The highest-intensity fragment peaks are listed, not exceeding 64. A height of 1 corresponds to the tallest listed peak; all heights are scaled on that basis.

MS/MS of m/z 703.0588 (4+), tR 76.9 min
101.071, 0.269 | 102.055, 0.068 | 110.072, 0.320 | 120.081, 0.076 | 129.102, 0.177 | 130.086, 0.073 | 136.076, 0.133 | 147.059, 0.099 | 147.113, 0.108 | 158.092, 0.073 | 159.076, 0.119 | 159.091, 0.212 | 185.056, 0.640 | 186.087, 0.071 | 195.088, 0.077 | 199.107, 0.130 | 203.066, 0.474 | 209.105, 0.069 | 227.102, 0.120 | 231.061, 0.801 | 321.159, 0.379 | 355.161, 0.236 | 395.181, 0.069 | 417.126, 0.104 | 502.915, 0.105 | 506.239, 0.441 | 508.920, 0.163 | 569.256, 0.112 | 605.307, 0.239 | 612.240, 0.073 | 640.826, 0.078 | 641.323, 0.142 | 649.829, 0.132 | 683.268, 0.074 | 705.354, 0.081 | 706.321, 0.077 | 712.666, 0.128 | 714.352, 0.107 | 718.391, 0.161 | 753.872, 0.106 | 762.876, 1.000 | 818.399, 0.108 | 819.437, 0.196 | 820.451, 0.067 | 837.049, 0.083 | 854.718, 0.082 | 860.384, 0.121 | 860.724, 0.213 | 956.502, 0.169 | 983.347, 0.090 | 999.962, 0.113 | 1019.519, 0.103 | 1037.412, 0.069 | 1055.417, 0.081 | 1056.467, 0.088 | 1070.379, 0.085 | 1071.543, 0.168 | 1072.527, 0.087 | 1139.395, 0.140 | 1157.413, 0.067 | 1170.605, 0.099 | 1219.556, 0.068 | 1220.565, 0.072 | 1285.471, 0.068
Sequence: DDADWAHGDSSQPEQVDHTLVGQC(+71.04)K
Estimated confidence: 90%
PTMs: propionamide on C24; Elemental formula: C116H173N35O45S; Calculated monoisotopic mass: 2808.2045 Da; Intensity explained: 77%; Backbone bonds with an ion: 17 of 24; Protein's organism: Mus musculus; Measured neutral mass: 2808.206 Da
Ion assignments: imm Q (101.071); imm E (102.055); imm H (110.072); y1-H2O (129.102); y1-NH3 (130.086); y1 (147.113); int GQ-CO (158.092); imm W (159.091); int GQ (186.087); int HG (195.088); int PE-CO (199.107); a2 (203.066); int AH (209.105); int PE (227.102); b2 (231.061); y2 (321.159); int QPE (355.161); int WAH (395.181); b4 (417.126); y4 (506.239); y13^3+ (508.920); int PEQVD (569.256); y5 (605.307); y11-H2O^2+ (640.826); y11-NH3^2+ (641.323); y11^2+ (649.829); y19^3+ (712.666); y12^2+ (714.352); y6 (718.391); y13-H2O^2+ (753.872); y13^2+ (762.876); y14-NH3^2+ (818.399); y7 (819.437); y23^3+ (860.384); y23^3+ isotope (860.724); y8 (956.502); b9 (983.347); y18^2+ (999.962); b19-H2O^2+ (1037.412); b10 (1070.379); b11-H2O (1139.395); b11 (1157.413); b12 (1285.471)

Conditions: Sampled organism(s): Mus musculus. The sample: genotype: wild type; material: kidney; extract: integral membrane fraction (carbonate-extracted); time: adult. The enzyme used for digestion was trypsin.